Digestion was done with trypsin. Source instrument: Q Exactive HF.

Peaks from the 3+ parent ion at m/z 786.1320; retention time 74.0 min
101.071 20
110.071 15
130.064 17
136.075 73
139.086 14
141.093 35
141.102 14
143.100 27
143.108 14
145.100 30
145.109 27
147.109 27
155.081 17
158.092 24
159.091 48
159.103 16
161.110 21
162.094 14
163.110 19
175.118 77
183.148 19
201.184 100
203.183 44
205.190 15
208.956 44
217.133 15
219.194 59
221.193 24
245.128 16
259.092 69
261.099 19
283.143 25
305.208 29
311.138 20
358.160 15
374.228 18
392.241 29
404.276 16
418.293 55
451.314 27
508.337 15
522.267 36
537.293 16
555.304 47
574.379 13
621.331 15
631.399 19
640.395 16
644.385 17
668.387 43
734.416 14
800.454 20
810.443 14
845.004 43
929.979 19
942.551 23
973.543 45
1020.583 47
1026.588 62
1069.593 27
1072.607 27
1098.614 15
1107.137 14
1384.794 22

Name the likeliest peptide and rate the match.
[+304.2054]-SYLPSK[+304.2054]VSEIVAIWR, 99%

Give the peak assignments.
immonium Y at 136.075; y(1)-NH3+ at 158.092; immonium W at 159.091; y(1)+ at 175.118; cleaved tag at 305.208; b(1)+ at 392.241; b(2)-H2O+ at 537.293; b(2)+ at 555.304; a(3)+ at 640.395; y(5)+ at 644.385; b(3)+ at 668.387; b(9)++ at 800.454; y(12)++ at 845.004; y(8)+ at 973.543; y(9)+ at 1072.607

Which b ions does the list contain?
b1, b2, b3 and b9.

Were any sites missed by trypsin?
Number missed: 1, directly after K6.

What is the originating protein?
Coatomer subunit beta' (CFC21_107215, A0A9R1MFZ6), residues 761 to 775 (shared; other genes: 4).